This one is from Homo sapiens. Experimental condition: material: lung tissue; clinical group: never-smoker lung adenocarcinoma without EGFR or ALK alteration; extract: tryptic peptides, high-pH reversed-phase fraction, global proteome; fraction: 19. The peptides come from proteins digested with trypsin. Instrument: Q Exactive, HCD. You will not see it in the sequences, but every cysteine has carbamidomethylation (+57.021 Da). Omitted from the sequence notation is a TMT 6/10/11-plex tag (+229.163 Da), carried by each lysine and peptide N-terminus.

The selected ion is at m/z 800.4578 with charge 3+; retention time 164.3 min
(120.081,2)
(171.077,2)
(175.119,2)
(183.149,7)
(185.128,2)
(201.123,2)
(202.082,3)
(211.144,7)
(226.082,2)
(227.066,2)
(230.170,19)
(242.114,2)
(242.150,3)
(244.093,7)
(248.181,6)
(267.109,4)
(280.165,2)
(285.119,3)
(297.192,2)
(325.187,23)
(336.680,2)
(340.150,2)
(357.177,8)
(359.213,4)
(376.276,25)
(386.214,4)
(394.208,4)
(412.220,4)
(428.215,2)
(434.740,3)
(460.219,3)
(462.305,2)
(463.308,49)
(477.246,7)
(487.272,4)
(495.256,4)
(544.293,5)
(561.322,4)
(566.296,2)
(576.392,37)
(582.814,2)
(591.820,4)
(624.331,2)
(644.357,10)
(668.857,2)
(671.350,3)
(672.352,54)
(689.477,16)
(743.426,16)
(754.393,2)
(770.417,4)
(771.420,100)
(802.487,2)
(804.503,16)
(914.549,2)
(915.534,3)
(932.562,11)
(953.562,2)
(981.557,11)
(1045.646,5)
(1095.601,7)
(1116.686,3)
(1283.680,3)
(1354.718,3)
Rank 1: EQGQVPLNSTALQDIISK (99%)
Mods: only the fixed ones; Elemental formula: C99[13C]8H181N25[15N]2O34; Intensity explained: 85%; Backbone bonds with an ion: 15 of 17; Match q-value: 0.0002; Protein: Dystonin (DST, Q03001); Position in protein: 4182-4199; Protein's organism: Homo sapiens
Fragment ions:
  183.15 internal-PL-CO
  185.13 internal-AL
  201.12 internal-IS
  202.08 internal-NS
  211.14 internal-PL
  230.17 cleaved tag
  242.15 internal-LQ
  244.09 internal-QD
  325.19 internal-QVP
  357.18 internal-LQD
  359.21 b_1
  376.28 y_1
  412.22 internal-PLNS
  428.22 internal-ALQD
  463.31 y_2
  487.27 b_2
  544.29 b_3
  576.39 y_3
  644.36 a_4
  672.35 b_4
  689.48 y_4
  743.43 a_5
  754.39 b_5-NH3
  771.42 b_5
  804.50 y_5
  914.55 y_6-H2O
  915.53 y_6-NH3
  932.56 y_6
  953.56 a_7
  981.56 b_7
  1045.65 y_7
  1095.60 b_8
  1116.69 y_8
  1283.68 b_10
  1354.72 b_11